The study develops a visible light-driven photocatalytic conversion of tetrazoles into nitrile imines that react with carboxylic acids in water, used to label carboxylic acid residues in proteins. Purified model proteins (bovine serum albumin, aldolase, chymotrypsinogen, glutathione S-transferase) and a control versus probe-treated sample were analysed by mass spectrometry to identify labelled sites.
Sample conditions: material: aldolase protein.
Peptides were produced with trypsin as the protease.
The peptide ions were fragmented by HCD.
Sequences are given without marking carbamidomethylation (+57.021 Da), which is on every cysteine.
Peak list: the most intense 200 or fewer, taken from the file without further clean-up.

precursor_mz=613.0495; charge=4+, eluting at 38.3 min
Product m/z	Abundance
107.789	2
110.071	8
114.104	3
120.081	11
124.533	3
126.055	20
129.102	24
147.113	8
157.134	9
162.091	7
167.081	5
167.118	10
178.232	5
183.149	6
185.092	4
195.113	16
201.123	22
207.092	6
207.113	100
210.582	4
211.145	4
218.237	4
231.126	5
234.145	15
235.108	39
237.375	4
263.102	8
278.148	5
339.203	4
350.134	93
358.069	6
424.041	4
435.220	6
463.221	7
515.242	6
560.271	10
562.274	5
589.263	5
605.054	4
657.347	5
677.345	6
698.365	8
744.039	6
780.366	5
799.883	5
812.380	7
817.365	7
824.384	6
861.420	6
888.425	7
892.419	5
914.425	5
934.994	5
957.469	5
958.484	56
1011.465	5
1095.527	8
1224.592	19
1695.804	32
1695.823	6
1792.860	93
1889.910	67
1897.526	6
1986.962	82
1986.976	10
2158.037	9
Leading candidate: SFDIPPPPMDEKHPYYTSISK 99%
Mods: none
Theoretical neutral mass: 2448.1671 Da
Precursor mass error: +0.7 ppm
Intensity explained: 75%
Backbone bonds with an ion: 11 of 20
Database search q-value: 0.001
From protein: Phosphoglycerate mutase (PGAM2, G1U7S4)
Protein positions: 118-138
Species: Oryctolagus cuniculus
Neutral mass: 2448.169 Da
Annotated peaks:
110.071	imm(H)
120.081	imm(F)
129.102	y1-H2O
147.113	y1
167.118	int. PP-CO
183.149	int. IP-CO
195.113	int. PP
201.123	int. SI
207.113	a2
211.145	int. IP
234.145	y2
235.108	b2
263.102	int. FD
350.134	b3
435.220	a4
463.221	b4
560.271	b5
698.365	y6
799.883	y13^2
888.425	y15-NH3^2
958.484	y8
1695.804	y14
1792.860	y15
1889.910	y16
1986.962	y17